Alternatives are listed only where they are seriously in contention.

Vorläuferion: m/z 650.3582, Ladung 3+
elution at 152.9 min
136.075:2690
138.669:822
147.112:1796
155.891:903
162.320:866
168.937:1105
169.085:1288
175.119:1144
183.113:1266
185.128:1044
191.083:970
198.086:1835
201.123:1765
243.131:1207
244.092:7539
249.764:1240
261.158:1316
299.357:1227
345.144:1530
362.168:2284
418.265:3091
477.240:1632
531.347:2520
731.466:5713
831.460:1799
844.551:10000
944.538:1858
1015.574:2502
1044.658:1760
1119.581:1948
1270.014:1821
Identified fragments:
147.112	y1+
418.265	y4+
531.347	y5+
731.466	y7+
844.551	y8+
1044.658	y10+
244.092	b2+
345.144	b3+
201.123	y4-NH3++
362.168	internal TPY
136.075	Y immonium
Proposed peptides: {"DQTPYTAQSIISLLTGLK": 0.90}
Modified residues: none | Molecular formula: C87H145N21O29 | Monoisotopic mass: 1948.0517 Da | Bond coverage: 8 of 17 | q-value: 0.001 | Precursor neutral mass: 1948.053 Da

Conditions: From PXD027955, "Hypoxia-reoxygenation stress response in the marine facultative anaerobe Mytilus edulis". The sample analysed here came from Mytilus edulis. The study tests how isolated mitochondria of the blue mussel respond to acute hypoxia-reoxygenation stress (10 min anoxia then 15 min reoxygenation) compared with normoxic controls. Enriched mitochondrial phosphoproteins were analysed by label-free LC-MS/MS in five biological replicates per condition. Sample details: material: digestive gland mitochondria; extract: phosphoprotein enrichment; treatment: normoxic control. Digestion protease: trypsin. Instrument of acquisition: Q Exactive.